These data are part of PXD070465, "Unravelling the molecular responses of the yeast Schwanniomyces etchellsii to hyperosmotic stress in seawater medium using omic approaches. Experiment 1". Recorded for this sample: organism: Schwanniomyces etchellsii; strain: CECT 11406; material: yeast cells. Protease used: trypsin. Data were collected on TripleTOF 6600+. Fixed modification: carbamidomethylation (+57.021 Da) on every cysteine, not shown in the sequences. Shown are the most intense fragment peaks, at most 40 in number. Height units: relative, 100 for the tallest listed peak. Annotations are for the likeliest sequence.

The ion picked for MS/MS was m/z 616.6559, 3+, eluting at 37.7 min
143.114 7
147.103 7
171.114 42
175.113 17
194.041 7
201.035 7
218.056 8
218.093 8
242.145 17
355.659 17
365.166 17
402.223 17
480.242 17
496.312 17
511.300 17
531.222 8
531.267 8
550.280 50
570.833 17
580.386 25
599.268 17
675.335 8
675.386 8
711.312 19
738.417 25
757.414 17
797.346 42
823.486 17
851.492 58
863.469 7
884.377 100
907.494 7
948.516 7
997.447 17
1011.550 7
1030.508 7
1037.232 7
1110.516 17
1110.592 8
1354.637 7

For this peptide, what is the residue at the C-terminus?
Arginine [R].

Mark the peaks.
mz,ion
884.377,y7
851.492,b9
550.280,y4
171.114,b2
797.346,y6
738.417,b8
242.145,b3
355.659,y5++
402.223,y3-NH3
496.312,internal PTALL
997.447,y8

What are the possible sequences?
GLANPTALLLSSCMMLR
Certainty: near certain
Next best: none close

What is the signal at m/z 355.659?
The m/z 355.659 peak is y5++, meaning the last 5 residues (CMMLR), charge 2+.

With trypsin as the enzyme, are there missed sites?
No missed sites.

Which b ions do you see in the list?
b2, b3, b8 and b9.

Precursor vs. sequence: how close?
m/z calculated: 616.6562. Resulting error: -0.5 ppm.